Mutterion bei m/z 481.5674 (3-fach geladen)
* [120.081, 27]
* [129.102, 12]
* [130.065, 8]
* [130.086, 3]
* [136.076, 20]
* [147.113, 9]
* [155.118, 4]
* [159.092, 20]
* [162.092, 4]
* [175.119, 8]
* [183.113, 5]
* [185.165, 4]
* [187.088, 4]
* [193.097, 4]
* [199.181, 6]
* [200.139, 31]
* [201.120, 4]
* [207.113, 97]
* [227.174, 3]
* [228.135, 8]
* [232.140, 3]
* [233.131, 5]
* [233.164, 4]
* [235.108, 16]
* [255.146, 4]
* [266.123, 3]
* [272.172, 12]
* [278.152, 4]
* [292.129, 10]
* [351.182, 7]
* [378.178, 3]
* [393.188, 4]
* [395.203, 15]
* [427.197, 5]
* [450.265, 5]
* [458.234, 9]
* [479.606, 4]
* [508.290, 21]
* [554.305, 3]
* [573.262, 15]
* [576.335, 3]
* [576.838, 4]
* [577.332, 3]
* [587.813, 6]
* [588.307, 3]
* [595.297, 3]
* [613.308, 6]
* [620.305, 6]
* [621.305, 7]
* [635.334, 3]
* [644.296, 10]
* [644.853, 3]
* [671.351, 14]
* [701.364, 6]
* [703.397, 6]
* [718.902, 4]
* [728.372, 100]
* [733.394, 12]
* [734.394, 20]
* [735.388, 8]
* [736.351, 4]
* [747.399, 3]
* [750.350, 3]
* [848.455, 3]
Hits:
1. QHSLFWADGEPR	near certain, 99%
Modifications: none
Calculated mass: 1441.6739 Da
Precursor error: +4.5 ppm
Explained intensity: 18%
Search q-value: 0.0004
Species: Bacteroides intestinalis
Stretches of unproven order: Q1-H2, S3-F5, G9-E10
Peak annotations: [(120.081, "imm F"), (159.092, "imm W"), (175.119, "y1"), (255.146, "y2-NH3"), (266.123, "b2"), (272.172, "y2"), (427.197, "b7-NH3++"), (458.234, "y4"), (573.262, "y5"), (595.297, "b5-H2O"), (613.308, "b5"), (644.296, "y6")]
Further peaks fit a co-eluting peptide: SFGYIYGR, charge 2, m/z 481.74; its peaks: y2 232.140, b2 235.108, b3 292.129, y3 395.203, y4 508.290, y5 671.351, y6 728.372

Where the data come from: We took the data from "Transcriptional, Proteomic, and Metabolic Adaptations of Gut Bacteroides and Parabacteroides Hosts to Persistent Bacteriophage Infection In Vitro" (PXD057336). The digesting enzyme was trypsin. Acquisition: HCD on Orbitrap Exploris 480.